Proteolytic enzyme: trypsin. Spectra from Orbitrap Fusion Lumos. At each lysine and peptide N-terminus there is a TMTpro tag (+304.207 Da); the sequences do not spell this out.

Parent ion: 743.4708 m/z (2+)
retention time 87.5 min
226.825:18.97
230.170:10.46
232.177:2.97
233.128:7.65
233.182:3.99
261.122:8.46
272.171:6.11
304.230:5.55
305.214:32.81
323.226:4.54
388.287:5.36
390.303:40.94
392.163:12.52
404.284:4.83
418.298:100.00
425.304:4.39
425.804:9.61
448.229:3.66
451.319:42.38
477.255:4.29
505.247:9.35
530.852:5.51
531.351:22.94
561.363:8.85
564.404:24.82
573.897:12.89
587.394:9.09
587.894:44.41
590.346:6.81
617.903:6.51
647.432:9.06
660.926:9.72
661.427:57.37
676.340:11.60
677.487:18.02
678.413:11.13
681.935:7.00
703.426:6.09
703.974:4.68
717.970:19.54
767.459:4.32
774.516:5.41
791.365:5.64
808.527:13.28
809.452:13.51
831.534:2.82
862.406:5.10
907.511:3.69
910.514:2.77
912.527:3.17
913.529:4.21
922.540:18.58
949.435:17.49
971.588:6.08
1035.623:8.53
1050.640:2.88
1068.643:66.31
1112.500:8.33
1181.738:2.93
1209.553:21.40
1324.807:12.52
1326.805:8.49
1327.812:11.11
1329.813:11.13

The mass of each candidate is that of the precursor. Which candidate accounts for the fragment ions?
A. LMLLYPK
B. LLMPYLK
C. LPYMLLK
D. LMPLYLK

Chosen: C (LPYMLLK).

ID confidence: 0.99
Peak assignments: 418.298 b1 | 1068.643 y6 | 451.319 y1 | 390.303 a1 | 305.214 tag ion | 564.404 y2 | 922.540 b5 | 677.487 y3 | 809.452 b4 | 808.527 y4 | 392.163 int PYM | 678.413 b3 | 505.247 int PYML | 1035.623 b6 | 261.122 int PY | 233.128 int PY-CO | 971.588 y5